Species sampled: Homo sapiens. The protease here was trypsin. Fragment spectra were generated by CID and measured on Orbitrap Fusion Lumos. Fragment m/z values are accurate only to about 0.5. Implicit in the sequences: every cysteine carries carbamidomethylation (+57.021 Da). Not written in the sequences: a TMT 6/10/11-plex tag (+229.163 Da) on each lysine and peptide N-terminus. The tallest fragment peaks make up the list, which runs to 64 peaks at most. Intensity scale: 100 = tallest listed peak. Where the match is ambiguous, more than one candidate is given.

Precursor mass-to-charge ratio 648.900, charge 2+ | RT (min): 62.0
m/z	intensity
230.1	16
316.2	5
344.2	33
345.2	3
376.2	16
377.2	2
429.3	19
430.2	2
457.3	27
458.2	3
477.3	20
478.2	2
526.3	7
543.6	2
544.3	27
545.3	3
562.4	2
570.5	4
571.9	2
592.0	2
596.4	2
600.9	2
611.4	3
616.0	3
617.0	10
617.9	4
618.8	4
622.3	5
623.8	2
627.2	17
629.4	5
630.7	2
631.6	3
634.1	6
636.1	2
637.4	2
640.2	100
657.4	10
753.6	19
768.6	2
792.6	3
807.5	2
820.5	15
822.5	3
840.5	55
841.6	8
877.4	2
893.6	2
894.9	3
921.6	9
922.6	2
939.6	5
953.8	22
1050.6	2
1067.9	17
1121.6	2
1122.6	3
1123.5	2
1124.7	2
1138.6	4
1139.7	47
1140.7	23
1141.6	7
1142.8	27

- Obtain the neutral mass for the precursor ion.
  It comes to 1295.785 Da, via (m/z − 1.00728) × 2.

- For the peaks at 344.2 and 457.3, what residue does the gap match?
  Peak-to-peak difference 113.1; matches leucine or isoleucine (L/I), residue mass 113.1.

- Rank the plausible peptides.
  * NISIYTK, 0.99

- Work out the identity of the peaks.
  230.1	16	?
316.2	5	a1
344.2	33	b1
345.2	3	?
376.2	16	y1
377.2	2	y1 iso1
429.3	19	a2
430.2	2	?
457.3	27	b2
458.2	3	b2 iso1
477.3	20	y2
478.2	2	y2 iso1
526.3	7	b3-H2O
543.6	2	?
544.3	27	b3
545.3	3	b3 iso1
562.4	2	?
570.5	4	?
571.9	2	?
592.0	2	?
596.4	2	?
600.9	2	?
611.4	3	?
616.0	3	?
617.0	10	?
617.9	4	?
618.8	4	?
622.3	5	y3-H2O
623.8	2	?
627.2	17	?
629.4	5	a4
630.7	2	?
631.6	3	?
634.1	6	?
636.1	2	?
637.4	2	?
640.2	100	?
657.4	10	b4
753.6	19	y4
768.6	2	?
792.6	3	?
807.5	2	?
820.5	15	b5
822.5	3	y5-H2O
840.5	55	y5
841.6	8	y5 iso1
877.4	2	?
893.6	2	?
894.9	3	?
921.6	9	b6
922.6	2	b6 iso1
939.6	5	?
953.8	22	?
1050.6	2	?
1067.9	17	?
1121.6	2	?
1122.6	3	?
1123.5	2	?
1124.7	2	?
1138.6	4	?
1139.7	47	?
1140.7	23	?
1141.6	7	?
1142.8	27	?

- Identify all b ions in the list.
  b1, b2, b3, b4, b5 and b6.